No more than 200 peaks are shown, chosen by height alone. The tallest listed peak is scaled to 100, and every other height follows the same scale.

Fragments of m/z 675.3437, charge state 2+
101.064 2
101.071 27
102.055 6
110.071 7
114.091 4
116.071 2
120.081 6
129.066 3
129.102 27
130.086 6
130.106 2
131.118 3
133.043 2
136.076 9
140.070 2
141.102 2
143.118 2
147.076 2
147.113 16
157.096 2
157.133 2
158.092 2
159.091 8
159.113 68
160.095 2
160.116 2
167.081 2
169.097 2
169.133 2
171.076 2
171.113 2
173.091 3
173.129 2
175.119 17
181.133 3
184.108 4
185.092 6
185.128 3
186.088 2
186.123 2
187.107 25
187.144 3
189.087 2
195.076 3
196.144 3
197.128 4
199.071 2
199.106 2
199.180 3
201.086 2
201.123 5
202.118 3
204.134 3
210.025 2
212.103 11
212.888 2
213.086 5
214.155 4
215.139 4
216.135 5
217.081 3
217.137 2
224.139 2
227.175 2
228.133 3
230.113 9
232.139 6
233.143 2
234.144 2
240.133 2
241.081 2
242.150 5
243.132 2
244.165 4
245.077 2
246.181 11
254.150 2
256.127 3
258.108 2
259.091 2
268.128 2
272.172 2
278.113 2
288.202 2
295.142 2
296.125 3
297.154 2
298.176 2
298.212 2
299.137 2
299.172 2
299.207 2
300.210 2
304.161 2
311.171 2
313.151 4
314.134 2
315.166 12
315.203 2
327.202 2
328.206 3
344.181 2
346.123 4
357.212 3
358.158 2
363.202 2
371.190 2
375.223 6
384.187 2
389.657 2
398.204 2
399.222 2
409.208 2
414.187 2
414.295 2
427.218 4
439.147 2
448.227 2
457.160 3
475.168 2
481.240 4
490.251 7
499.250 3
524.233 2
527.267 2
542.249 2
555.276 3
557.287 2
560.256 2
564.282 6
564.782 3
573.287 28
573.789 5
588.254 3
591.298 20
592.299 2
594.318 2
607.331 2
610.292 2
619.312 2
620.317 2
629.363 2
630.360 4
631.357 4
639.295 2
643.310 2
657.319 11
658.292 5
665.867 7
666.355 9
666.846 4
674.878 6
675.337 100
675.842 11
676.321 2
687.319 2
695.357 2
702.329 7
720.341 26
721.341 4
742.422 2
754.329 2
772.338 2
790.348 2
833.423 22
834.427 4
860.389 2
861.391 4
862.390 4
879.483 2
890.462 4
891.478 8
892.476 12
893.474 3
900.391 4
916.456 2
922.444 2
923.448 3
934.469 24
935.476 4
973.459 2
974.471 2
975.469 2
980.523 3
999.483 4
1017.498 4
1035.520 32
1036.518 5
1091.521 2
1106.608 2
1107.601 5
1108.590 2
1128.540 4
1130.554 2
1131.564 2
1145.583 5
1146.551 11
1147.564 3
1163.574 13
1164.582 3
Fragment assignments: 101.07 is imm(Q); 102.06 is imm(E); 129.10 is y1-H2O; 130.09 is y1-NH3; 130.11 is y1-H2O isotope; 147.11 is y1; 159.11 is a2; 160.12 is a2 isotope; 169.10 is b2-H2O; 187.11 is b2; 187.14 is internal TL-CO; 189.09 is internal TD-CO; 197.13 is internal TL-H2O; 199.07 is internal TD-H2O; 202.12 is internal QT-CO; 212.10 is internal QT-H2O; 215.14 is internal TL; 217.08 is internal TD; 228.13 is internal VQ; 230.11 is internal QT; 243.13 is internal LQ(deam); 245.08 is internal DE; 246.18 is y2; 297.15 is b3-H2O; 315.17 is b3; 344.18 is internal TLQ(deam); 346.12 is internal Q(deam)TD; 357.21 is y3-H2O; 375.22 is y3; 398.20 is b4-H2O; 475.17 is internal Q(deam)TDE; 490.25 is y4; 499.25 is b5-H2O; 573.29 is y5-H2O; 591.30 is y5; 592.30 is y5 isotope; 702.33 is y6-H2O; 720.34 is y6; 721.34 is y6 isotope; 833.42 is y7; 834.43 is y7 isotope; 916.46 is y8-H2O; 934.47 is y8; 935.48 is y8 isotope; 975.47 is b9; 1035.52 is y9; 1036.52 is y9 isotope; 1146.55 is y10-NH3; 1147.56 is y10-NH3 isotope; 1163.57 is y10; 1164.58 is y10 isotope
Top hit: SVQTTLQ(deam)TDEVK 0.99
Molecular formula: C56H96N14O24; Monoisotopic mass: 1348.6722 Da; Mass error: +0.5 ppm; Matched intensity: 47%; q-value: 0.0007; Neutral mass: 1348.673 Da; Order not fixed by the main ion series: S1-V2

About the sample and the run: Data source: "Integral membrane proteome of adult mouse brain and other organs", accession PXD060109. The sample comes from Mus musculus. Conditions of this sample: genotype: wild type; material: intestine; extract: integral membrane fraction (carbonate-extracted); time: adult. The proteins underwent trypsin digestion.